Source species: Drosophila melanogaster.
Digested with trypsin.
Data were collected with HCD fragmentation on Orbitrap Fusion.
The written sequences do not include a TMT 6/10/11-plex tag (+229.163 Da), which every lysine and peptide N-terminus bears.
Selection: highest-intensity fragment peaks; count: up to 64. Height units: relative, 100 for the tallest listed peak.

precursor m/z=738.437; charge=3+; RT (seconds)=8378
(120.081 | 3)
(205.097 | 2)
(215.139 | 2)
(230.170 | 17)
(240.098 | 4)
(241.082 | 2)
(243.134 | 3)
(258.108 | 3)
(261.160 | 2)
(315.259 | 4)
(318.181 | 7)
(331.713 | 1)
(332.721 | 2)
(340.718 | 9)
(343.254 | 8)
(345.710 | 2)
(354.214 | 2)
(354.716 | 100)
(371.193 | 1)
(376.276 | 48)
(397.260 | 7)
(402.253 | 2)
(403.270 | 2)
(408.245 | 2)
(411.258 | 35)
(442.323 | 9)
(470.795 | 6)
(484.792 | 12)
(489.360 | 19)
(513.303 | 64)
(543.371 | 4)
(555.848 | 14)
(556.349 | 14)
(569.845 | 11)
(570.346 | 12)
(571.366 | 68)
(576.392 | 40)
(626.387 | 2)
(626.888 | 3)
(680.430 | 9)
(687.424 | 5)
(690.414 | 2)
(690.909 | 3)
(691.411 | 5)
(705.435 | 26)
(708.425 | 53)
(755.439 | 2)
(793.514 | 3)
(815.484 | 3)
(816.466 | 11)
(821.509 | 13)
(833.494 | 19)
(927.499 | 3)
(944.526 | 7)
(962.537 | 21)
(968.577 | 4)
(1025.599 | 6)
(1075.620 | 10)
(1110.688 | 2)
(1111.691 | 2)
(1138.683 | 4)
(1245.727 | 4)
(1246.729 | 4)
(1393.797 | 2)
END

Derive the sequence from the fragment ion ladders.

The precursor appears at m/z 738.437 with charge 3+; its neutral mass is 2212.289 Da.

y ladder from the C-terminus, baseline water + proton = 19.018:
y1 376.276: +357.258 = K(+229.16)
y2 489.360: +113.084 = L/I
y3 576.392: +87.032 = S
y4 705.435: +129.043 = E
y5 833.494: +128.059 = Q
y6 962.537: +129.043 = E
y7 1075.620: +113.083 = L/I
y9 1245.727: +170.107 = a gap that could be A + V, or G + L/I
MH+ - last y ion: 967.57 = an unassigned stretch

Reading the b ions from the N-terminus, with a proton (1.007) as the start:
b1 343.254: +342.247 = L/I with the terminal +229.16
b2 442.323: +99.069 = V
b3 571.366: +129.043 = E
b4 708.425: +137.059 = H
b5 821.509: +113.084 = L/I
b6 968.577: +147.068 = F
b7 1025.599: +57.022 = G
b8 1138.683: +113.084 = L/I

Peptide matched to the spectrum: IVEHLFGLLEQESIK, computed mass 2212.287 Da. The mass differences alone cannot distinguish L from I.

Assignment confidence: 99%
Annotation:
- b4++, 354.716
- b3, 571.366
- b7++, 513.303
- b4, 708.425
- y1, 376.276
- y3, 576.392
- b5++, 411.258
- y4, 705.435
- y6, 962.537
- y2, 489.360
- y5, 833.494
- intact tag, 230.170
- b5, 821.509
- b8++ iso1, 570.346
- b6++, 484.792
- y5-NH3, 816.466
- b8++, 569.845
- y7, 1075.620
- b2, 442.323
- a4, 680.430
- b1, 343.254
- y6-H2O, 944.526
- int. LFG, 318.181
- b7, 1025.599
- y4-H2O, 687.424
- b10++ iso1, 691.411
- int. EQ-H2O, 240.098
- b6, 968.577
- y9 iso1, 1246.729
- a3, 543.371
- a1, 315.259
- y9, 1245.727
- b8, 1138.683
- int. EQ, 258.108
- immonium F, 120.081
- b9++ iso1, 626.888
- y5-H2O, 815.484
- b10++, 690.909
- int. LE, 243.134
- a5, 793.514
- b9++, 626.387
- y5-H2O++, 408.245
- b4-H2O++, 345.710
- a8 iso1, 1111.691
- b4-H2O, 690.414
- int. LF, 261.160
- int. FG, 205.097
- a8, 1110.688
- int. LE-CO, 215.139
- b5-H2O++, 402.253
- int. LEQ, 371.193